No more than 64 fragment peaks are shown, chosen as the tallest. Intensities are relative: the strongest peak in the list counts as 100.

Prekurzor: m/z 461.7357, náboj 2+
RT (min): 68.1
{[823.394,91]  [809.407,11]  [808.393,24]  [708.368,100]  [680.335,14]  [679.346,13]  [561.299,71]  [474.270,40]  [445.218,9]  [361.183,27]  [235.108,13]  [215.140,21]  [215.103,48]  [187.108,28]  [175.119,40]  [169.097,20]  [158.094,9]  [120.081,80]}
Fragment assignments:
y1 +R: 175.119
y3 +AD: 361.183
y4 +L: 474.270
y5 +S: 561.299
y6 +F: 708.368
y7 +D: 823.394
b2 +VD: 215.103
y1-NH3: 158.094
a2: 187.108
int FS: 235.108
immonium F: 120.081
Likeliest peptide: VDFSLADR 99%
Calculated mass: 921.4556 Da; Matched intensity: 83%; Backbone bonds with an ion: 6 of 7; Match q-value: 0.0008; Protein match: Vitellogenin-6 (BV898_04117, A0A1W0X3L9); Protein positions: 1083-1090; Taxon: Hypsibius exemplaris; Order not shown by the fragments: A6-D7

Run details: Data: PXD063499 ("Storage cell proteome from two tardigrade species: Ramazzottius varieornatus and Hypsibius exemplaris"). Species in the dataset: Ramazzottius varieornatus and Hypsibius exemplaris. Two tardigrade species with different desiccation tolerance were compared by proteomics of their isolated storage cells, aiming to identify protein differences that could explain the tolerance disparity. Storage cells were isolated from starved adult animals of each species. The digest was prepared with trypsin. Recorded with HCD fragmentation (instrument: Orbitrap Exploris 480).